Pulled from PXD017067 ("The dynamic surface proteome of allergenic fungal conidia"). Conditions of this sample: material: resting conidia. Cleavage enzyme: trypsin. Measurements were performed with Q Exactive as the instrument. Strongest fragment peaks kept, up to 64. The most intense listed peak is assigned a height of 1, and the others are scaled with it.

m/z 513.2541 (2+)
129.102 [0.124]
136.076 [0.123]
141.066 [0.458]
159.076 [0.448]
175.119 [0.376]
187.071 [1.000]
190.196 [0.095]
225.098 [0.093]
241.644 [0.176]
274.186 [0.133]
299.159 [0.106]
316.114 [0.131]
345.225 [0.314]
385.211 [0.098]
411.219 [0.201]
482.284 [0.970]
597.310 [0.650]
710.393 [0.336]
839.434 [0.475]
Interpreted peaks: 159.076 = a(2) | 175.119 = y(1) | 187.071 = b(2) | 241.644 = y(4)(2+) | 274.186 = y(2) | 299.159 = y(5)(2+) | 316.114 = b(3) | 345.225 = y(3) | 411.219 = y(7)-18(2+) | 482.284 = y(4) | 597.310 = y(5) | 710.393 = y(6) | 839.434 = y(7)
Candidate sequences:
  GEELDHAVR - 0.99
PTMs: none
Monoisotopic mass: 1024.4938 Da
Mass error: -0.1 ppm
Intensity explained: 84%
Backbone bonds with an ion: 7 of 8
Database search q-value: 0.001